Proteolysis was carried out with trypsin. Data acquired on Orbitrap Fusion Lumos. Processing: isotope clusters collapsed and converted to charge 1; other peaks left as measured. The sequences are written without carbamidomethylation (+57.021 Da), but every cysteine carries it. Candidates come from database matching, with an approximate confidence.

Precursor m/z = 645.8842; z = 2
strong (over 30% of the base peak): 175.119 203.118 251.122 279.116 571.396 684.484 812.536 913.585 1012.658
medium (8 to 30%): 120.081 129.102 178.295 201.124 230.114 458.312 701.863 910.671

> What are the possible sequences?
FMVTQILVALR
Reliability: 99%
Other contenders: none

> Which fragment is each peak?
120.081: imm. F | 175.119: y1 | 201.124: internal-VT | 230.114: internal-TQ | 251.122: a2 | 279.116: b2 | 458.312: y4 | 571.396: y5 | 684.484: y6 | 812.536: y7 | 913.585: y8 | 1012.658: y9

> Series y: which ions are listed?
y1, y4, y5, y6, y7, y8 and y9.

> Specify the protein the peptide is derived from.
Serine/threonine-protein kinase D3 (PRKD3, O94806, Homo sapiens), residues 678 to 688; the same sequence is also encoded elsewhere (other genes: 1).